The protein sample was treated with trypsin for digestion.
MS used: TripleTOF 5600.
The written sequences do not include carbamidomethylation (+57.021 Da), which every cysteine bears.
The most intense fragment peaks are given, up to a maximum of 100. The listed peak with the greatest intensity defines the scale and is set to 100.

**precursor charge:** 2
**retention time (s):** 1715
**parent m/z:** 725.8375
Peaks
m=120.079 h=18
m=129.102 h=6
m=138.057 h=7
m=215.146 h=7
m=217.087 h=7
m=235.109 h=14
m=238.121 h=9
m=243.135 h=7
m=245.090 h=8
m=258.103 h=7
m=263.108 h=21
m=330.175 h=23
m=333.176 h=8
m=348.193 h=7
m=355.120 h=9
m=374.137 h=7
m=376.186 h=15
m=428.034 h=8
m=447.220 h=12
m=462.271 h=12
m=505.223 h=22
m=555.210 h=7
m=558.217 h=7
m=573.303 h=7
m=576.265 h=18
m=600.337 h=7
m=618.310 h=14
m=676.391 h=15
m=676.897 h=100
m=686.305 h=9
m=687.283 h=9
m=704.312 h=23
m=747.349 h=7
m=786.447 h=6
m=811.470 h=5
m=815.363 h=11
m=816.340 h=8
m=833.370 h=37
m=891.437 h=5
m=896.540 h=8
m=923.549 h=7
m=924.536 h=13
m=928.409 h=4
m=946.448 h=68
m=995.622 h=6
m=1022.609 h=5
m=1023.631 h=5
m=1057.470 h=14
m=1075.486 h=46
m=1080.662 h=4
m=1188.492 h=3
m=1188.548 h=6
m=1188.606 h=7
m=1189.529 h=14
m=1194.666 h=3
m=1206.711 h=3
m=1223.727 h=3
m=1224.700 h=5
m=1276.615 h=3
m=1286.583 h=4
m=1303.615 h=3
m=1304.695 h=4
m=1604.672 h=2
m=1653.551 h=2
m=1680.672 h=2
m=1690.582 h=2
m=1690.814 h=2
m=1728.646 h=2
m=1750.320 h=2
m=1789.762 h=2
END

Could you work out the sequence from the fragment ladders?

Neutral mass 1449.660 Da (precursor m/z 725.8375, 2+).

y series, read from the C-terminus, beginning at water plus a proton (19.018):
y? 333.176: +314.158 = perhaps K + W (order unknown)
y? 447.220: +114.044 = N
y? 576.265: +129.045 = E
y? 704.312: +128.047 = Q
y? 833.370: +129.058 = E
y? 946.448: +113.078 = L/I
y? 1075.486: +129.038 = possibly E
y? 1303.615: +228.129 = perhaps D + L/I, or E + V (order unknown)
Remaining mass between the last y ion and MH+: 147.05 = F

From a start of one proton (1.007), the b ions read from the N-terminal end:
b? 376.186: +375.179 = an unread stretch
b? 505.223: +129.037 = possibly E
b? 618.310: +113.087 = L/I
b? 747.349: +129.039 = E
b? 1189.529: +442.180 = an unread stretch
Gap from the last b ion to MH+ - H2O: 243.13 = perhaps D + K, or R + S (order unknown)

Given the precursor mass, the b ion at 1189.529 and the y ion at 333.176 break bonds that are 71.03 apart: A

So far the sequence reads F{228.129}{129.037}LEQENA{243.13}, with masses in place of the unread parts. L stands for leucine or isoleucine, which have the same mass.

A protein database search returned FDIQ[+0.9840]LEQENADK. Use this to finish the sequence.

DI weighs 228.111, for the gap of 228.129.
Q[+0.9840] weighs 129.043, for the gap of 129.037.
DK weighs 243.122, for the gap of 243.13.
Its calculated mass is 1449.662 Da, and the precursor gives 1449.660.

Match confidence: high, 99%
Peak identities:
- y3, 333.176
- y4, 447.220
- y5, 576.265
- y6, 704.312
- y7, 833.370
- y8, 946.448
- y9, 1075.486
- y11, 1303.615
- b3, 376.186
- b4, 505.223
- b5, 618.310
- b6, 747.349
- b10, 1189.529
- y1-H2O, 129.102
- y6-H2O, 686.305
- y6-NH3, 687.283
- y7-H2O, 815.363
- y7-NH3, 816.340
- y9-H2O, 1057.470
- y11-NH3, 1286.583
- b2-H2O, 245.090
- a2, 235.109
- a3, 348.193
- IQ[+0.9840] internal, 243.135
- F immonium, 120.079